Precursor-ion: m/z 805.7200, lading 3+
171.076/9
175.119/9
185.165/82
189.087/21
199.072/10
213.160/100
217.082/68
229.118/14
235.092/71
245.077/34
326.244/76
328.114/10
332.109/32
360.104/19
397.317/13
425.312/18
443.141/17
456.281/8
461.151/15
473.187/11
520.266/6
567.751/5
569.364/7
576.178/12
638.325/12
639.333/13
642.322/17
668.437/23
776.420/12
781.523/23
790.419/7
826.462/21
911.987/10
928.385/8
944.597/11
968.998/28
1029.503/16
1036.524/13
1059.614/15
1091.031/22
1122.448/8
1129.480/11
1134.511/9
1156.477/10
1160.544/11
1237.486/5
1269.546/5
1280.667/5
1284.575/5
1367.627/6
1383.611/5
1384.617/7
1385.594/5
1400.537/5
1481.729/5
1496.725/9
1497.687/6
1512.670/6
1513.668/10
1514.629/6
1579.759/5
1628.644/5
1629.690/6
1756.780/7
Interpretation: VLLVKDIYDKDNYELDEDTD
Confidence in the match: very strong, 99%
Monoisotopic mass: 2414.1377 Da
Precursor error: +0.2 ppm
Intensity explained: 65%
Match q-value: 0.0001
From protein: Zinc finger MYM-type protein 2 (Zmym2, Q9CU65)
Location: 1357-1376
Organism: Mus musculus
Neutral mass: 2414.138 Da
Residues the ladder does not order: V1-L2, K5-D6, K10-Y13, E14-D16, E17-D18, T19-D20
Annotated peaks: 235.09 [y2]; 213.16 [b2]; 326.24 [b3]; 425.31 [b4]; 668.44 [b6]; 781.52 [b7]; 944.60 [b8]; 1059.61 [b9]; 790.42 [b13(2+)]; 969.00 [b16(2+)]; 1091.03 [b18(2+)]; 217.08 [y2-18]; 332.11 [y3-18]; 461.15 [y4-18]; 576.18 [y5-18]; 185.17 [a2]; 397.32 [a4]; 229.12 [int. DI]; 245.08 [int. DE]; 360.10 [int. DED]; 456.28 [int. LVKD]; 473.19 [int. LDED]

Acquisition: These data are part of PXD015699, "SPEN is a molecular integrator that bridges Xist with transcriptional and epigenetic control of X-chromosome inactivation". The sample derives from Mus musculus. Conditions of this sample: material: nuclear extract; extract: GFP-trap immunoprecipitate. Digestion enzyme: trypsin. The spectra come from Q Exactive HF-X, and fragmentation was by HCD.